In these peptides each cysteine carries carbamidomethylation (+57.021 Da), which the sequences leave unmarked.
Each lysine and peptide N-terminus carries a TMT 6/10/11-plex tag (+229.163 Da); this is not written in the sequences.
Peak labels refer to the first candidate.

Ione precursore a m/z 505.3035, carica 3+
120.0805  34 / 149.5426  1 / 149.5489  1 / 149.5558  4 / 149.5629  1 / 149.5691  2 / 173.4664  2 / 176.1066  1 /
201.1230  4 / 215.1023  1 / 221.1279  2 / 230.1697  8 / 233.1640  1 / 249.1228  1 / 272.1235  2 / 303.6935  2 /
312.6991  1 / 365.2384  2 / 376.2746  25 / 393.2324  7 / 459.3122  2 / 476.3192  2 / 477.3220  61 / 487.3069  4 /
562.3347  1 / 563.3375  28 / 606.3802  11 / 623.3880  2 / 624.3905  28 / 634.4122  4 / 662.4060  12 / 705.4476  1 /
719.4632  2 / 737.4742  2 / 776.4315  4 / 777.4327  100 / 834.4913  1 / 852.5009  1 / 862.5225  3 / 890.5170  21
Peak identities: 120.0805 immonium F, 215.1023 internal VD, 221.1279 internal FT-CO, 230.1697 intact tag, 249.1228 internal FT, 272.1235 internal GVD, 303.6935 y3-H2O^2, 312.6991 y3^2, 365.2384 a1, 376.2746 y1, 393.2324 b1, 459.3122 y2-H2O, 477.3220 y2, 563.3375 b3, 606.3802 y3-H2O, 624.3905 y3, 634.4122 a4, 662.4060 b4, 719.4632 y4-H2O, 737.4742 y4, 777.4327 b5, 834.4913 y5-H2O, 852.5009 y5, 862.5225 a6, 890.5170 b6
Matches:
1. YLGVDLFTK (0.99)
Modifications: only the fixed ones | Monoisotopic mass: 1512.8958 Da | Bond coverage: 7 of 8 | Protein match: Putative woronin body protein (CTHT_0014000, G0S1L2) | Order not fixed by the main ion series: L2-G3

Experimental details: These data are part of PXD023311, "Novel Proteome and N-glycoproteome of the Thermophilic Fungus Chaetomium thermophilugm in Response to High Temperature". The biological material was derived from Thermochaetoides thermophila. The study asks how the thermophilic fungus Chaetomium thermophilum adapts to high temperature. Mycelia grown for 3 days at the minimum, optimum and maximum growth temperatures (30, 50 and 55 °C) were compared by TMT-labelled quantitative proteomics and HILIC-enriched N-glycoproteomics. Experimental condition: strain: CGMCC 3.17990; material: mycelium; medium: CCM medium; time: 3 days growth; temperature: 30, 50 and 55 °C mixed in one TMT set; fraction: 15. enzyme=trypsin. Data were collected with HCD fragmentation on Q Exactive Plus.